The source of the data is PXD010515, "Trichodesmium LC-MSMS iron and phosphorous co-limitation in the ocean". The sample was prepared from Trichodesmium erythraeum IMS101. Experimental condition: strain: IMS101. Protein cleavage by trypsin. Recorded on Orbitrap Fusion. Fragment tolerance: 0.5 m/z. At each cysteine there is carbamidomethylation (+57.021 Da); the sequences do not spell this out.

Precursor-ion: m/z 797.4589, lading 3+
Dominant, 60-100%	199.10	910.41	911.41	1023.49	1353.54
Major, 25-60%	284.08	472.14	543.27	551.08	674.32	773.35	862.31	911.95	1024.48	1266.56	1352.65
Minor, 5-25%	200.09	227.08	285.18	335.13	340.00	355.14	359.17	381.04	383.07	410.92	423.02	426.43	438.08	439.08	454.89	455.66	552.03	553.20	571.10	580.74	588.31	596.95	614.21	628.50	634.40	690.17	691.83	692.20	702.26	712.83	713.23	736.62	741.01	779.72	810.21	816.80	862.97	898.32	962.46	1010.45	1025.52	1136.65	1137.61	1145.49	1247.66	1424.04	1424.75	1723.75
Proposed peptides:
- ILGVSVVGNQASEIIHVMALAIR: 99%
Molecular formula: C106H184N30O30S | Theoretical neutral mass: 2389.3515 Da | Cleavages seen: 15 of 22 | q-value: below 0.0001 | From protein: Pyridine nucleotide-disulphide oxidoreductase dimerisation region (Tery_1612, Q115D3) | Protein's organism: Trichodesmium erythraeum
Fragment assignments: [(199.10, "a2"), (227.08, "b2"), (284.08, "b3"), (355.14, "a4"), (359.17, "y3"), (383.07, "b4"), (472.14, "y4"), (543.27, "y5"), (674.32, "y6"), (712.83, "y13++"), (741.01, "b15++"), (773.35, "y7"), (862.31, "y16++"), (910.41, "y8"), (911.41, "y17++"), (1023.49, "y9"), (1024.48, "y9 M+1"), (1136.65, "y10"), (1247.66, "y11-H2O"), (1352.65, "y12")]